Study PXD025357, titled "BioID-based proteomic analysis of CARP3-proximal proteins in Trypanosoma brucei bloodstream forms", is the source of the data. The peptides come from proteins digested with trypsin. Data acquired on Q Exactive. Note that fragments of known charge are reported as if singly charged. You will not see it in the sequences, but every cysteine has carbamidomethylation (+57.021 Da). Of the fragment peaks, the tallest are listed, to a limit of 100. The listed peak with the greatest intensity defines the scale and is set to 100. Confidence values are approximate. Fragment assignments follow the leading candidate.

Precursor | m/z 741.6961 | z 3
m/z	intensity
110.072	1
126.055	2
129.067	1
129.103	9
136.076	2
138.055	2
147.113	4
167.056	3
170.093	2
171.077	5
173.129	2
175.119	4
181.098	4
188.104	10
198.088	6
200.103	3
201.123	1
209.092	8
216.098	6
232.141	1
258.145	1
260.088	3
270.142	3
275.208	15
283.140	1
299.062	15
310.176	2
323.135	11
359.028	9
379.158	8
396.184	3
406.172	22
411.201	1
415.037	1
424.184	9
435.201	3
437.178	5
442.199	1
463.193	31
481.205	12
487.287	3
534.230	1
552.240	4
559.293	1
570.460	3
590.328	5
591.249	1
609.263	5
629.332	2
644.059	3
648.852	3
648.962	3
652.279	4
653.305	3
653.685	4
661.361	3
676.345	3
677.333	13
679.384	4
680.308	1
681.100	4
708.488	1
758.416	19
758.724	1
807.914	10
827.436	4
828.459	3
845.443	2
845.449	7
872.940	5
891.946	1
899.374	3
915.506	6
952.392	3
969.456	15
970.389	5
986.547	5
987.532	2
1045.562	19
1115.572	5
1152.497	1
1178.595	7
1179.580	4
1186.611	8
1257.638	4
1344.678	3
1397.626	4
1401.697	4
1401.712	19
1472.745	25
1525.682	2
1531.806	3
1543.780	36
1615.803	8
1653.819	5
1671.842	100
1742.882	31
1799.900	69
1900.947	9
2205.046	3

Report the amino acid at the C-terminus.
The residue is lysine (K).

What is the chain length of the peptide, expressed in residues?
Peptide length = 24 residues.

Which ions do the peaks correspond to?
147.113 = y1, 275.208 = y2, 487.287 = y4, 828.459 = y7, 915.506 = y8, 986.547 = y9, 1115.572 = y10, 1186.611 = y11, 629.332 = y12++, 1344.678 = y13, 1401.712 = y14, 1472.745 = y15, 1543.780 = y16, 807.914 = y17++, 1671.842 = y18, 1742.882 = y19, 1799.900 = y20, 1900.947 = y21, 209.092 = b2, 323.135 = b3, 424.184 = b4, 481.205 = b5, 552.240 = b6, 609.263 = b7, 680.308 = b8, 129.103 = y1-H2O, 1653.819 = y18-H2O, 891.946 = y20-NH3++, 406.172 = b4-H2O, 463.193 = b5-H2O, 534.230 = b6-H2O, 591.249 = b7-H2O, 181.098 = a2, 129.067 = internal GA, 188.104 = internal NT-CO, 198.088 = internal NT-H2O, 200.103 = internal AGA, 216.098 = internal NT

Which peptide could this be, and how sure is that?
[Gln->pyro-Glu]-QPNTGAGAAAGSAAEASGQRPDKK, probability 99%